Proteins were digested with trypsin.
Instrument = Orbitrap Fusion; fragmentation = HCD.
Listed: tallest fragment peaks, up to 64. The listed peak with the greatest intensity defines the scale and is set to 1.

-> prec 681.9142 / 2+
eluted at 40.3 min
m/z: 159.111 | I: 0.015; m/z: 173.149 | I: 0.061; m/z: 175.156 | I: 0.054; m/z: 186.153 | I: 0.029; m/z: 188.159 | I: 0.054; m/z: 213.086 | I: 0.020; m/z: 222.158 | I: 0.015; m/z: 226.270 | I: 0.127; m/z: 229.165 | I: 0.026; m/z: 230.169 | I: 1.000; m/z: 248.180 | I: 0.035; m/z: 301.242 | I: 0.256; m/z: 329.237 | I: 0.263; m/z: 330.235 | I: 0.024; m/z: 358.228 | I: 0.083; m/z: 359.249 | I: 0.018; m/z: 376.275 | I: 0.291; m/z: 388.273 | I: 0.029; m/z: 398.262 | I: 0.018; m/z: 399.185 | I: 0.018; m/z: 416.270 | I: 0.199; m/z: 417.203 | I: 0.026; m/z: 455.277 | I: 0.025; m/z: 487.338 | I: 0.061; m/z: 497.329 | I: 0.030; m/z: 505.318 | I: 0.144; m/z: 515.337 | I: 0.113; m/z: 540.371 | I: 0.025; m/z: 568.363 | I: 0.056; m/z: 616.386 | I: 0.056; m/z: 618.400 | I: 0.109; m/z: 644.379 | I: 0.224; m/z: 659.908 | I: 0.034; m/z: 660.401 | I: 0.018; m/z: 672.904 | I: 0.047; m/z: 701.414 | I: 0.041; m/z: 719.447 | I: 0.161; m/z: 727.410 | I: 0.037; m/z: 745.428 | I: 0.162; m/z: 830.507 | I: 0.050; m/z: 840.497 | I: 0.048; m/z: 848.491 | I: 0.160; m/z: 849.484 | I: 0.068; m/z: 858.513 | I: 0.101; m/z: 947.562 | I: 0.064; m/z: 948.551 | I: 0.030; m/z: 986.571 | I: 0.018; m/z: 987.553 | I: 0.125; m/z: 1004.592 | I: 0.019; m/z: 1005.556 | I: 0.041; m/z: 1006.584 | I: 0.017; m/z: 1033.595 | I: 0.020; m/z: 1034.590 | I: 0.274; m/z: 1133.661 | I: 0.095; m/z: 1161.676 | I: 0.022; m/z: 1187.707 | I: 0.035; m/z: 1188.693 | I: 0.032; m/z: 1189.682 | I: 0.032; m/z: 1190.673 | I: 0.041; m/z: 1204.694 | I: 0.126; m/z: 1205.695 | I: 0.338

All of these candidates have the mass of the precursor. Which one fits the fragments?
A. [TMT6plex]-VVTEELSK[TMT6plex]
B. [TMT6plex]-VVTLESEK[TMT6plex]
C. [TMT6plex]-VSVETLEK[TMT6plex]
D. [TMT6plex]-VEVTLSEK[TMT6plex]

Answer C: [TMT6plex]-VSVETLEK[TMT6plex]. b and y ions that find a matching peak: 4 for A, 6 for B, 14 for C and 6 for D.

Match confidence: 99%
Annotated peaks:
230.169,cleaved tag
376.275,y1
1034.590,y7
329.237,b1
301.242,a1
644.379,b4
416.270,b2
745.428,b5
719.447,y4
848.491,y5
505.318,y2
987.553,b7
515.337,b3
618.400,y3
858.513,b6
947.562,y6
487.338,a3
616.386,a4
840.497,b6-H2O
672.904,prec-H2O^2
497.329,b3-H2O
388.273,a2
359.249,y1-NH3
398.262,b2-H2O